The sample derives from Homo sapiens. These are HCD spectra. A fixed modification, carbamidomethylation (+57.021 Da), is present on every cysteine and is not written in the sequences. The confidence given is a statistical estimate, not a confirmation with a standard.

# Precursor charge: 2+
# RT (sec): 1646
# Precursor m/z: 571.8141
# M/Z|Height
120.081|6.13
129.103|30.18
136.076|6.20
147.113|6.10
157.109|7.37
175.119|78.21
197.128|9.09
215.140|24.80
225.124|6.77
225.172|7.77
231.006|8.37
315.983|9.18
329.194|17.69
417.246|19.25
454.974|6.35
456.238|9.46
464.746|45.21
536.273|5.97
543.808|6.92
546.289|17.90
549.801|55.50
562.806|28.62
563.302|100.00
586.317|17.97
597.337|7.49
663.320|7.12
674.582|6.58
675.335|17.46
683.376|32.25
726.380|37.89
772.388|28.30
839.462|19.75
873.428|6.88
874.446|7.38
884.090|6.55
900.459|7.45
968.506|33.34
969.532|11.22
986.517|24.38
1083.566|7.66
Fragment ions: {"y(1)": 175.119, "y(3)": 417.246, "y(4)": 546.289, "y(5)": 675.335, "y(6)": 772.388, "y(7)": 873.428, "y(8)": 986.517, "b(5)": 597.337, "b(6)": 726.380, "b(7)": 839.462, "b(8)": 968.506, "y(1)-H2O": 157.109, "precursor-H2O 2+": 562.806, "precursor-NH3 2+": 563.302, "int(LT-H2O)": 197.128, "int(LT)": 215.140}
Call: RLTPEEIER (prob. 98%)
PTMs: none
Elemental formula: C48H83N15O17
Calculated monoisotopic mass: 1141.6091 Da
Intensity explained: 58%
Backbone bonds with an ion: 8 of 8
Measured neutral mass: 1141.614 Da